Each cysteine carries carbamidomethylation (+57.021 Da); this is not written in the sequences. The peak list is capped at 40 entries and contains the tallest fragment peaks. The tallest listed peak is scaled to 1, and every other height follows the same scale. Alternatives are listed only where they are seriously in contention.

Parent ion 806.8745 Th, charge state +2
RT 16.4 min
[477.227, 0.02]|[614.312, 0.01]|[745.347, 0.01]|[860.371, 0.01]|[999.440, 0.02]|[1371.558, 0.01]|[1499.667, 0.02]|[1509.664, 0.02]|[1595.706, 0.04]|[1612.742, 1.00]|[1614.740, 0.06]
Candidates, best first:
- LKDEQMDYLNESK (90%)
Mods: none
Formula: C68H109N17O26S
Calculated mass: 1611.7450 Da
Precursor error: -6.6 ppm
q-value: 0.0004
Measured neutral mass: 1611.734 Da
Cleavage: one end was not made by the enzyme
Peaks accounted for: 477.227 (y4) | 614.312 (b5) | 745.347 (b6) | 860.371 (b7) | 999.440 (y8) | 1371.558 (y11) | 1499.667 (y12) | 1612.742 (precursor)

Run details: Origin (species): Periconia digitata. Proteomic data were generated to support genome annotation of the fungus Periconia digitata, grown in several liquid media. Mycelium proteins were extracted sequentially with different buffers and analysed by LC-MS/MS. Experimental condition: strain: Y3 (CNCM I-4278); material: mycelium. Digestion protease: trypsin. Instrument = timsTOF Pro.